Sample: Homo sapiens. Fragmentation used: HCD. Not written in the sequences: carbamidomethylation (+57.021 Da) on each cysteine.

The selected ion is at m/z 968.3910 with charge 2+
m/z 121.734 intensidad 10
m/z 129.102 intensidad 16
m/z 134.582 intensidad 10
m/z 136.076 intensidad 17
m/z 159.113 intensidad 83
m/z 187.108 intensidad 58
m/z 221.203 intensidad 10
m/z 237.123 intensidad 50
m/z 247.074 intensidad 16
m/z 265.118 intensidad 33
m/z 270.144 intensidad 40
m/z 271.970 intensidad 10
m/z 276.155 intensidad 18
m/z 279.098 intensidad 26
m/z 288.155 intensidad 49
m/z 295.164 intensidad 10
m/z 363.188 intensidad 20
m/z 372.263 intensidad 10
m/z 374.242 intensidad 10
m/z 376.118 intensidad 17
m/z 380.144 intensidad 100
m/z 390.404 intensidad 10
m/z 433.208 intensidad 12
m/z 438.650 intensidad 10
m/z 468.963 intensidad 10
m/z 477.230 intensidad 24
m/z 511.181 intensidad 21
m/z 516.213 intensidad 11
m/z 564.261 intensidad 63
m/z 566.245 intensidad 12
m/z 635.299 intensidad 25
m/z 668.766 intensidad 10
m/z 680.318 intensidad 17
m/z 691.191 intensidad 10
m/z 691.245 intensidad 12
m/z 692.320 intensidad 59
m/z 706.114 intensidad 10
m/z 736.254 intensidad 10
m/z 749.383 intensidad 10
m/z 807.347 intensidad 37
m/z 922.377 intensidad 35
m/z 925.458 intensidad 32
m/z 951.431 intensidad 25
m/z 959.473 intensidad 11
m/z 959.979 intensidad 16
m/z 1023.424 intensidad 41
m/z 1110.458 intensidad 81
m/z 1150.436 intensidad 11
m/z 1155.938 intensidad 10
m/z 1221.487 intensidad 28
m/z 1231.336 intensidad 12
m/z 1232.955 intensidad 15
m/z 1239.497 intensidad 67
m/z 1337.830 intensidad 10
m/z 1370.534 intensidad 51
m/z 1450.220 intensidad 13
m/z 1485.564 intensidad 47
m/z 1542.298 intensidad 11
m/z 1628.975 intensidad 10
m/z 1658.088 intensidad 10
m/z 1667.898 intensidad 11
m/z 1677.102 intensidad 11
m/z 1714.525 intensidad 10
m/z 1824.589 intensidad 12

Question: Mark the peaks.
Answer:
129.102 y1-H2O
136.076 imm. Y
159.113 a2
187.108 b2
237.123 TY-CO internal
247.074 DM internal
265.118 TY internal
270.144 b3-H2O
276.155 y2
279.098 YD internal
288.155 b3
363.188 y3
376.118 DME internal
380.144 TYD internal
433.208 b4-H2O
477.230 y4
564.261 y5
566.245 b5
635.299 y6
692.320 y7
807.347 y8
922.377 y9
1023.424 y10
1110.458 y11
1221.487 y12-H2O
1239.497 y12
1370.534 y13
1485.564 y14

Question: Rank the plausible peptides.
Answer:
1. SVTYDMESTDN[Deamidated]GASNSEK - very strong, 99%

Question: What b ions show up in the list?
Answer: b2, b3 and b5.

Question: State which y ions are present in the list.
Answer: y2, y3, y4, y5, y6, y7, y8, y9, y10, y11, y12, y13 and y14.

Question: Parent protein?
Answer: Formin-like protein 1 (FMNL1, O95466), residues 160 to 177.

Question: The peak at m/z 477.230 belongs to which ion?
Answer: Assignment for m/z 477.230: y4, i.e. the last 4 residues (NSEK), charge 1+.